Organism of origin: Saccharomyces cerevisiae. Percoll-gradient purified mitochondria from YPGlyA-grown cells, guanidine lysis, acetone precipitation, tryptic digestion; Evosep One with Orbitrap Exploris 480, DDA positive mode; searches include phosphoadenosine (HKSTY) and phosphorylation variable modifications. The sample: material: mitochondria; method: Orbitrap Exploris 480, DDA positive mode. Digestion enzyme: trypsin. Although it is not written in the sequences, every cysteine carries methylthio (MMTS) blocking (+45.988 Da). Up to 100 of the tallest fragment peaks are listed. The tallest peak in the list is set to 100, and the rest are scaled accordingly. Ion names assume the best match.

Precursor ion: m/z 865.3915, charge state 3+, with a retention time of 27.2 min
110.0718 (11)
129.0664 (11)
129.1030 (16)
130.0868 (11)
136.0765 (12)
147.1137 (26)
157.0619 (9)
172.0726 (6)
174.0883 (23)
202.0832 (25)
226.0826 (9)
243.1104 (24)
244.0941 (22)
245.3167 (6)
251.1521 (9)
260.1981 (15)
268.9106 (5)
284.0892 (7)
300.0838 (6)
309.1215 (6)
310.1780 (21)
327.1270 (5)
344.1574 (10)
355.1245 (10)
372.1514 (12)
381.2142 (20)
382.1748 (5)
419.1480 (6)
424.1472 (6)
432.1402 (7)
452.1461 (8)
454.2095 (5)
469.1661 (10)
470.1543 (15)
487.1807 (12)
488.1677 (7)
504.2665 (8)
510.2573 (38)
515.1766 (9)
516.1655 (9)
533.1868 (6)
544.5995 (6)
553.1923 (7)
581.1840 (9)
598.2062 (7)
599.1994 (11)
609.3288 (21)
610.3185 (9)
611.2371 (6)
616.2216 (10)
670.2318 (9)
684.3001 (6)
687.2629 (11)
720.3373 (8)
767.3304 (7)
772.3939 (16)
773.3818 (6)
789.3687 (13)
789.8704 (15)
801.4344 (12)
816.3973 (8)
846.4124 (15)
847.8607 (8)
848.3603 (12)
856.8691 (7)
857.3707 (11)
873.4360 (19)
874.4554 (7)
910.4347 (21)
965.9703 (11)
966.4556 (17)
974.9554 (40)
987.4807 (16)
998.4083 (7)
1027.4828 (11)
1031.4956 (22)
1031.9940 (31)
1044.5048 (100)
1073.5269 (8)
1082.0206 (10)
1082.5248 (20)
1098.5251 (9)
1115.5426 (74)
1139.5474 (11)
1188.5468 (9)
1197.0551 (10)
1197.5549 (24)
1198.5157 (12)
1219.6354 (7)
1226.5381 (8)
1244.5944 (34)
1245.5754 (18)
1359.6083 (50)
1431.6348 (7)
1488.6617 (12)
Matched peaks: 147.1137 y1+ +K, 260.1981 y2+ +I, 504.2665 y4+ +DE, 720.3373 y6+ +TD, 1219.6354 y10+, 610.3185 y10++, 789.3687 y13++ +NED, 910.4347 y15++ +EI, 974.9554 y16++ +E, 1031.4956 y17++ +L, 1082.0206 y18++ +T, 1139.5474 y19++ +D, 1197.0551 y20++ +D, 202.0832 b2+ +NS, 432.1402 b4+ +DD, 533.1868 b5+ +T, 129.1030 y1-H2O+, 130.0868 y1-NH3+, 966.4556 y16-NH3++, 1188.5468 y20-NH3++, 300.0838 b3-NH3+, 515.1766 b5-H2O+, 516.1655 b5-NH3+, 174.0883 a2+, 789.8704 y13++ M+1, 1031.9940 y17++ M+1, 1082.5248 y18++ M+1, 1197.5549 y20++ M+1
Best hit: NSDDTLEEINEDNKKETDDEIK 0.99
Modified residues: none
Chemical formula: C104H168N28O49
Calculated monoisotopic mass: 2593.1515 Da
Error: +0.5 ppm
Share of listed intensity explained: 31%
Bond coverage: 12 of 21
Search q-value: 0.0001
Species: Saccharomyces cerevisiae
Order not fixed by the main ion series: N1-S2, E8-I9, N10-D12, N13-E16, T17-D18, D19-E20